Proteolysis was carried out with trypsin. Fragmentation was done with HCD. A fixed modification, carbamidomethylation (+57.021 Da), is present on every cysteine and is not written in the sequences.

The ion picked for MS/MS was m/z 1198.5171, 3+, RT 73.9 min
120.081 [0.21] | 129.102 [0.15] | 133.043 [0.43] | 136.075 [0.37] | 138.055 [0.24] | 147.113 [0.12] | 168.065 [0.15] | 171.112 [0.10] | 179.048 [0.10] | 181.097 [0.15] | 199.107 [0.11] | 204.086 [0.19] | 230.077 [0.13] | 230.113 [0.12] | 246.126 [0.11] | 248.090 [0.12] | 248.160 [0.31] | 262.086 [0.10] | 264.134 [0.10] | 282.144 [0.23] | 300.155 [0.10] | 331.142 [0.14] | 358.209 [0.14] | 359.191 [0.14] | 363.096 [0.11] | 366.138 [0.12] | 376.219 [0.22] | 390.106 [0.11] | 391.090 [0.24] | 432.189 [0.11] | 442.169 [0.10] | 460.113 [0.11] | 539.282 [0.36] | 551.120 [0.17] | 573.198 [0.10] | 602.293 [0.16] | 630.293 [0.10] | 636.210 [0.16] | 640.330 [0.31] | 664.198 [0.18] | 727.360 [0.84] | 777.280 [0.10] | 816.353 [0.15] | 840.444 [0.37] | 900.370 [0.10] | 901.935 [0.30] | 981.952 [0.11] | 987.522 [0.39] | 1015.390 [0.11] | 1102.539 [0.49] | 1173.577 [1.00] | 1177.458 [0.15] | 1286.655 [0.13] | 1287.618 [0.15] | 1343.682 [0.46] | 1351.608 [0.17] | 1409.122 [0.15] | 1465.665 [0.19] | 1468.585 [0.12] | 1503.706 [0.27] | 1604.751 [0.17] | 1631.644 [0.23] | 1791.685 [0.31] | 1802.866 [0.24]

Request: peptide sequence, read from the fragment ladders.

Neutral precursor mass: 3592.529 Da, from m/z 1198.5171 at charge 3+.

y series, reading in from the C-terminus, initial value water plus a proton (19.018):
y1 147.113: +128.095 = K
y2 248.160: +101.047 = T
y3 376.219: +128.059 = Q
y4 539.282: +163.063 = Y
y5 640.330: +101.048 = T
y6 727.360: +87.030 = S
y7 840.444: +113.084 = L/I
y8 987.522: +147.078 = F
y9 1102.539: +115.017 = D
y10 1173.577: +71.038 = A
y11 1286.655: +113.078 = L/I
y12 1343.682: +57.027 = G
y13 1503.706: +160.024 = C(+57.02)
y14 1604.751: +101.045 = T
y16 1802.866: +198.115 = a gap that fits P + T (order open)
Taking the last y ion from MH+ leaves 1790.67 = unidentified residues

b ions, from the N-terminus, starting at a proton (1.007):
b? 391.090: +390.083 = unidentified residues
b? 551.120: +160.030 = C(+57.02)
b? 664.198: +113.078 = L/I
b? 777.280: +113.082 = L/I
b? 1177.458: +400.178 = unidentified residues
b? 1468.585: +291.127 = a gap that fits Q + Y (order open)
b? 1631.644: +163.059 = Y
b? 1791.685: +160.041 = C(+57.02)

Sequence with mass gaps: (390.083 Da)CLL(400.178 Da)(291.127 Da)YC(198.115 Da)TCGLADFLSTYQTK. Read L as L or I.

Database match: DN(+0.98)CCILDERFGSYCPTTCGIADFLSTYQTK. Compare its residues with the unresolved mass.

- DN(+0.98)C(+57.02): calculated 390.085, observed 390.083
- DER: calculated 400.171, observed 400.178
- FGS: calculated 291.122, observed 291.127
- PT: calculated 198.100, observed 198.115
The peptide's calculated mass is 3592.525 Da.

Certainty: 0.99
Interpreted peaks:
m/z 120.081: Imm-F
m/z 129.102: y1-H2O
m/z 133.043: Imm-C(cam)
m/z 136.075: Imm-Y
m/z 147.113: y1
m/z 171.112: int(GI)
m/z 181.097: int(PT-H2O)
m/z 199.107: int(PT)
m/z 230.113: int(QT)
m/z 248.160: y2
m/z 262.086: int(TC)
m/z 282.144: int(PTT-H2O)
m/z 300.155: int(PTT)
m/z 331.142: int(CGI)
m/z 358.209: y3-H2O
m/z 359.191: y3-NH3
m/z 363.096: a3
m/z 376.219: y3
m/z 391.090: b3
m/z 432.189: int(TCGI)
m/z 539.282: y4
m/z 551.120: b4
m/z 630.293: int(PTTCGI)
m/z 636.210: a5
m/z 640.330: y5
m/z 664.198: b5
m/z 727.360: y6
m/z 777.280: b6
m/z 840.444: y7
m/z 901.935: y16²⁺
m/z 981.952: y17²⁺
m/z 987.522: y8
m/z 1102.539: y9
m/z 1173.577: y10
m/z 1177.458: b9
m/z 1286.655: y11
m/z 1343.682: y12
m/z 1351.608: y23²⁺
m/z 1409.122: y24²⁺
m/z 1465.665: y25²⁺
m/z 1468.585: b12
m/z 1503.706: y13
m/z 1604.751: y14
m/z 1631.644: b13
m/z 1791.685: b14
m/z 1802.866: y16